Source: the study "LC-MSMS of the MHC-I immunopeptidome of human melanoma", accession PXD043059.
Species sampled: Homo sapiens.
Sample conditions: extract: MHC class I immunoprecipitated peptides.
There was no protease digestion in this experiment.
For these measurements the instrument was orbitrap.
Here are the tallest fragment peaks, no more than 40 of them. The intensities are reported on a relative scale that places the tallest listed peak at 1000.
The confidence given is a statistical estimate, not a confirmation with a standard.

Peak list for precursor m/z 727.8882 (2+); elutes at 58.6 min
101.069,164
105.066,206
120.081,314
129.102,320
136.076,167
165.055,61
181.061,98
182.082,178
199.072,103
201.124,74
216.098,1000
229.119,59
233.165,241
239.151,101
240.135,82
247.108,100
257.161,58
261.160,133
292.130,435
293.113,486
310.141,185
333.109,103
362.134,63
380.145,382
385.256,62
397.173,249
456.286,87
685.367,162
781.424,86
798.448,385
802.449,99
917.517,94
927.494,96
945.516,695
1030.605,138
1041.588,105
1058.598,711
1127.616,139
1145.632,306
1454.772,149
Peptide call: KQKANDIFISQY
Assignment confidence: 0.99
Chemical formula: C66H103N17O20
Error: +3.7 ppm
Protein match: Protein TALPID3 (KIAA0586, Q9BVV6)
Protein positions: 96-107
Organism: Homo sapiens
Neutral mass: 1453.762 Da
Ions assigned: int. SQ = 216.10, b9 = 1058.60, b8 = 945.52, y2-17 = 293.11, y2-18 = 292.13, b7 = 798.45, y3-17 = 380.15, F immonium = 120.08, b10 = 1145.63, y3 = 397.17, int. IF-28 = 233.17, y2 = 310.14, y1 = 182.08, Y immonium = 136.08, Q immonium = 101.07, b6 = 685.37, prec = 1454.77, b10-18 = 1127.62, a9 = 1030.61, int. IF = 261.16, b2-18 = 239.15, a8 = 917.52, b7-17 = 781.42, b2-17 = 240.14, int. IS = 201.12, b3 = 385.26, int. DI = 229.12, b2 = 257.16